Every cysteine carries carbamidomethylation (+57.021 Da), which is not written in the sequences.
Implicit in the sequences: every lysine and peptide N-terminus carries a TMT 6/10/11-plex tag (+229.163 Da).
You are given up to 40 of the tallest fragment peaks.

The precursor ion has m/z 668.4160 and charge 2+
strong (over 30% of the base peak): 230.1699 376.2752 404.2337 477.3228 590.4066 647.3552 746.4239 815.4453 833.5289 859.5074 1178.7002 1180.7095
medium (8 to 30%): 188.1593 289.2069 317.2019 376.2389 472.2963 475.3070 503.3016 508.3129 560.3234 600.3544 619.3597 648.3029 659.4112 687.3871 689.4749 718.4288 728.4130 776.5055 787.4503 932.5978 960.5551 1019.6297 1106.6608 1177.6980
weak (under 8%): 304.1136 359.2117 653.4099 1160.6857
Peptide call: SSVGSVITK
Assignment confidence: 99%
Other candidates: none close
Chemical formula: C53[13C]8H108N12[15N]2O18 | Matched intensity: 69% | Bonds covered: 8 of 8 | Neutral mass: 1334.817 Da
Labelled peaks:
tag ion: 230.1699
a1: 289.2069
b1: 317.2019
a2: 376.2389
y1: 376.2752
b2: 404.2337
a3: 475.3070
y2: 477.3228
b3: 503.3016
b4: 560.3234
y3: 590.4066
a5: 619.3597
b5: 647.3552
precursor-H2O^2: 659.4112
y4: 689.4749
a6: 718.4288
b6-H2O: 728.4130
b6: 746.4239
y5: 776.5055
y6: 833.5289
b7: 859.5074
y7: 932.5978
b8: 960.5551
y8: 1019.6297

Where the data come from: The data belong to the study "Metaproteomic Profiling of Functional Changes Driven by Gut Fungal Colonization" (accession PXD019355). The material is from Mus musculus. Recorded for this sample: material: jejunal tissue. Proteins were proteolysed with trypsin. The instrument was Orbitrap Fusion Lumos, and the fragmentation method was HCD.